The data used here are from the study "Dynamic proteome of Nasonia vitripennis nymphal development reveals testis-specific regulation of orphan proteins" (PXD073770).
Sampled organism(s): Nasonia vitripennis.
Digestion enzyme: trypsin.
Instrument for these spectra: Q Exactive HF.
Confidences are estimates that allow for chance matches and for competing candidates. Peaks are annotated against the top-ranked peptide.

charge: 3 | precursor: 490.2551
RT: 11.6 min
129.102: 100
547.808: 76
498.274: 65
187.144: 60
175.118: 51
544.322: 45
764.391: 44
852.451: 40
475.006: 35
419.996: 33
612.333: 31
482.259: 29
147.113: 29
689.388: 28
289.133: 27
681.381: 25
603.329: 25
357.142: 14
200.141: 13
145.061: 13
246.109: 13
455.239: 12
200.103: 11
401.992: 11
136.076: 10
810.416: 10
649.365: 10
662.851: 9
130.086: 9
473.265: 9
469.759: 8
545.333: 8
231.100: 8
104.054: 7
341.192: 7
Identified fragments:
mz,ion
175.118,y1 +R
544.322,y5
681.381,y6 +H
341.192,y6²⁺
810.416,y7 +E
469.759,y8²⁺ +K
498.274,y9²⁺ +G
547.808,y10²⁺ +V
612.333,y11²⁺ +E
662.851,y12²⁺ +T
145.061,b2 +SG
246.109,b3 +T
603.329,y11-H2O²⁺
357.142,b4-H2O
231.100,internal TE
Rank 1: SGTEVGKEHGALQR
Probability: 99%
Molecular formula: C60H101N21O22 | Matched intensity: 43% | Bond coverage: 9 of 13 | Protein match: Acyl-CoA dehydrogenase family member 9, mitochondrial (A0A7M7QD09) | Species: Nasonia vitripennis | Observed mass: 1467.743 Da